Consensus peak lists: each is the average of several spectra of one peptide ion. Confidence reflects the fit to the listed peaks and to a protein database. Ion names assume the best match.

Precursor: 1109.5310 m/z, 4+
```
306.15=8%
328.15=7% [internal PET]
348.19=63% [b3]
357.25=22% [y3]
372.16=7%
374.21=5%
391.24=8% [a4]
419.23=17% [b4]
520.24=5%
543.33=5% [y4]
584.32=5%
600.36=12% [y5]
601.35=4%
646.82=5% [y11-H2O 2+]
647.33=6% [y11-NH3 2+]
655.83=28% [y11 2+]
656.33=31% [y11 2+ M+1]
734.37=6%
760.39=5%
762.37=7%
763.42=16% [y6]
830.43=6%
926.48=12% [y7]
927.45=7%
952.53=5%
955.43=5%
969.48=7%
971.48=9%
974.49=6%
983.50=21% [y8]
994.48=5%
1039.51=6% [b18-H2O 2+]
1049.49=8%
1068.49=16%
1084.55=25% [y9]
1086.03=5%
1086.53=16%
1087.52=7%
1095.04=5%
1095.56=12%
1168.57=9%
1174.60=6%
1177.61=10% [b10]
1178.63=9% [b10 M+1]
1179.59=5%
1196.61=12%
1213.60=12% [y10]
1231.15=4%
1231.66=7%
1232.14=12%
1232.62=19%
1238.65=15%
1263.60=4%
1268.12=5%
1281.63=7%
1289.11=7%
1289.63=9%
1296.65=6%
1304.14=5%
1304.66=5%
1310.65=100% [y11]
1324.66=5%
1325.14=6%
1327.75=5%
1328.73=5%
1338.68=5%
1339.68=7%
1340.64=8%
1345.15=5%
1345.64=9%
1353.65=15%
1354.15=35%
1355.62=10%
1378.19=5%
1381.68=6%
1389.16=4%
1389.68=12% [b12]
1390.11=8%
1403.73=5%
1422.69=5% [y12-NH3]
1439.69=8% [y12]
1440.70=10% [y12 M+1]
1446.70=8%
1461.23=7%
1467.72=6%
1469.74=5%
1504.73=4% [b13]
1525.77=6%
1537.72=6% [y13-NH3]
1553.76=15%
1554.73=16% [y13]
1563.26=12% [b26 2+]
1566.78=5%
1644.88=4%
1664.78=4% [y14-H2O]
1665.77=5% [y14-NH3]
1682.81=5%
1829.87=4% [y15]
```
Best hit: YAIAPAFTWRPN[Deamidated]DKTNFTFLSYFQN[Deamidated]EPETGYYGWLPK
Match confidence: tentative
Next best: YAIAPAFTWRPN[Deamidated]DKTN[Deamidated]FTFLSYFQNEPETGYYGWLPK, doubtful; YAIAPAFTWRPNDKTN[Deamidated]FTFLSYFQN[Deamidated]EPETGYYGWLPK, doubtful
The fragments leave the site open.

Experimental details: Organism(s): Escherichia coli. These are HCD spectra.